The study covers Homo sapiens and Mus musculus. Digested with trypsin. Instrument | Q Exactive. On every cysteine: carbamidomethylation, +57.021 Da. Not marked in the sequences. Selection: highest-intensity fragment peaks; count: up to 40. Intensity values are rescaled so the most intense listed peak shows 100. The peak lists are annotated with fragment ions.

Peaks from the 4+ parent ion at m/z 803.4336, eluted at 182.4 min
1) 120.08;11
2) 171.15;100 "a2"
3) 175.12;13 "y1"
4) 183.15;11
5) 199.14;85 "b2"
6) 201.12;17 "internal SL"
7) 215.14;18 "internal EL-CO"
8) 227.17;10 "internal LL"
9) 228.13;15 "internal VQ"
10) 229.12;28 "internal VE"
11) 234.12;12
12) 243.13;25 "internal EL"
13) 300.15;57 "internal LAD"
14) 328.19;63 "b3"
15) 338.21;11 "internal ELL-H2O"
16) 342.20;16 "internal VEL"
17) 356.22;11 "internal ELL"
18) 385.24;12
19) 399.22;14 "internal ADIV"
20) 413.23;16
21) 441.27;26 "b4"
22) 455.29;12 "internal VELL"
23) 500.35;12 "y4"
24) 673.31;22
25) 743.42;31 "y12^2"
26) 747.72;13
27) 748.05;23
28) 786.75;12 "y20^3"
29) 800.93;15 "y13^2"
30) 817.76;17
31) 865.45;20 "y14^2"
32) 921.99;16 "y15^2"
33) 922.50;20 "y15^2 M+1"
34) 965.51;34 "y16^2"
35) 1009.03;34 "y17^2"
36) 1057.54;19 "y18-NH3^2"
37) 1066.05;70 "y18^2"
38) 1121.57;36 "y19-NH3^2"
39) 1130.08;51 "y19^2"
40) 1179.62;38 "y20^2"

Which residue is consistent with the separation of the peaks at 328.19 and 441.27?
gap=113.08; residue=leucine or isoleucine (L/I); residue mass=113.08

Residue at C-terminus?
It is arginine (R).

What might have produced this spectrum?
VVELLADIVQNSSLEDSQIEKERDVILR
Posterior probability: 99%

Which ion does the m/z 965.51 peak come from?
m/z 965.51 is assigned as y16^2, that is, the last 16 residues (SLEDSQIEKERDVILR), charge 2+.

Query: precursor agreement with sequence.
The error is -2.8 ppm relative to the theoretical m/z of 803.4359.

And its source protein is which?
Cytochrome b-c1 complex subunit 1, mitochondrial (Uqcrc1, Q9CZ13, Mus musculus), residues 143 to 170.